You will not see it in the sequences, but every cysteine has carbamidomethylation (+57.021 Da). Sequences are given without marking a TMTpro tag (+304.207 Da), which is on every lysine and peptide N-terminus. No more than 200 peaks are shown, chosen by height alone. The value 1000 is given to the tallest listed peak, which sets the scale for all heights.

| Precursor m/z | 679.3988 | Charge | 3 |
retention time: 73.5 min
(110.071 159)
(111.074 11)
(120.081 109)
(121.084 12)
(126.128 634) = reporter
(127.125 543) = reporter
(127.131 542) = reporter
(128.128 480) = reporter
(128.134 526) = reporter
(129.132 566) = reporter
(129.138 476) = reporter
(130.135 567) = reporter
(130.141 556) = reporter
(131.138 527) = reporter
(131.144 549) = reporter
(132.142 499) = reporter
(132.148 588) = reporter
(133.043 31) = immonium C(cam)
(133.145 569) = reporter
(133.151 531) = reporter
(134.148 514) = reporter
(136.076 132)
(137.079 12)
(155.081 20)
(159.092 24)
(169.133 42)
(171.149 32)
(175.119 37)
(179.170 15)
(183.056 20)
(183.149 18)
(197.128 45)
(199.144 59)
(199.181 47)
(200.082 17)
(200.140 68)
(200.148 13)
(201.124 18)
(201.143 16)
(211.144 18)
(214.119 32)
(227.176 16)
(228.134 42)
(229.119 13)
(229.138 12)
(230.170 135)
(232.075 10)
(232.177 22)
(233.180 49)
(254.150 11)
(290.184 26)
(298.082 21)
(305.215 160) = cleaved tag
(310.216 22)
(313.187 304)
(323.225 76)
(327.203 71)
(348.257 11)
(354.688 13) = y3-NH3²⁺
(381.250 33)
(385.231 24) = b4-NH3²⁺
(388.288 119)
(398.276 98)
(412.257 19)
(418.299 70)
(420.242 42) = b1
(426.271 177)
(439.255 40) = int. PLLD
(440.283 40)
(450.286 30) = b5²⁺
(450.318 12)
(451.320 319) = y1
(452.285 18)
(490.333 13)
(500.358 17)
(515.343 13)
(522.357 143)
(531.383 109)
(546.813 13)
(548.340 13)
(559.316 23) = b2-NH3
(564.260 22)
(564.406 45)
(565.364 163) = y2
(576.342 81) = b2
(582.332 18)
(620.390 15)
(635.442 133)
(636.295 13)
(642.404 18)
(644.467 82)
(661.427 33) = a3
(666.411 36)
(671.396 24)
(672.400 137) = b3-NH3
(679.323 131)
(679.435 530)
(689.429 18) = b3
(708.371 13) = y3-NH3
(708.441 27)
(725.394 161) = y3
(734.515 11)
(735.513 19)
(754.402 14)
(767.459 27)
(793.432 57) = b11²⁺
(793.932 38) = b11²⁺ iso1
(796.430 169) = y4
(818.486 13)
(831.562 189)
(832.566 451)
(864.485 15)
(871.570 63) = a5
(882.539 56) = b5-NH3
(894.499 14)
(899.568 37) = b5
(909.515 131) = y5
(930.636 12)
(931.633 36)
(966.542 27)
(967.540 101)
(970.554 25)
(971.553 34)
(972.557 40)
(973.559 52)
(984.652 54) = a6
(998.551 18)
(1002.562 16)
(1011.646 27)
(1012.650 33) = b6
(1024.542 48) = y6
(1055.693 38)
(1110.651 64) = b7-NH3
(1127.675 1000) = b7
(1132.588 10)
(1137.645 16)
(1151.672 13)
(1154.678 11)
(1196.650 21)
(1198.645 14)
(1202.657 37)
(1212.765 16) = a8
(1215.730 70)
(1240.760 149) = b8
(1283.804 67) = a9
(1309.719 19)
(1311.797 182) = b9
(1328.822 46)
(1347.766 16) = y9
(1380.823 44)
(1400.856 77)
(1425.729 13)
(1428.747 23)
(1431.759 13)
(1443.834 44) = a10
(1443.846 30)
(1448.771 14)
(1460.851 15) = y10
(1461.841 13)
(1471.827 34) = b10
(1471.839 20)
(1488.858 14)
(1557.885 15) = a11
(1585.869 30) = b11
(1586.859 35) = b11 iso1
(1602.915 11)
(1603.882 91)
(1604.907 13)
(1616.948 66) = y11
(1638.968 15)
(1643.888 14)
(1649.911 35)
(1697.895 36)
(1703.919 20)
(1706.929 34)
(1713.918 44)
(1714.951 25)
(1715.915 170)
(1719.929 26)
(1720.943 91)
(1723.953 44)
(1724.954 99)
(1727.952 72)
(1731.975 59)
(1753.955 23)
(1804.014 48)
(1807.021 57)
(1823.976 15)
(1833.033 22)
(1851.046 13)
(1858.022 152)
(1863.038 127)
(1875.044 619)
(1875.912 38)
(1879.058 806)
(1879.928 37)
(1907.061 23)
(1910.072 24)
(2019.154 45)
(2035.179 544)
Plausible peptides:
* DRLPLLDIACNK (prob. 99%)
PTMs: only the fixed ones
Monoisotopic mass: 2035.1745 Da
Precursor mass error: +0.0 ppm
Intensity explained: 58%
Backbone bonds with an ion: 10 of 11
Organism: Rattus norvegicus

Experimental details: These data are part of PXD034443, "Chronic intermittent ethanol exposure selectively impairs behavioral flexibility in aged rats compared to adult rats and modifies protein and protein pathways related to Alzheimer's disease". The sample analysed here came from Rattus norvegicus. Recorded for this sample: material: hippocampus; time: young adult (8 weeks old at start); tmt mix: ethanol gavage and water gavage rats; fraction: 15. Digestion enzyme: trypsin. The spectra were recorded on Q Exactive HF.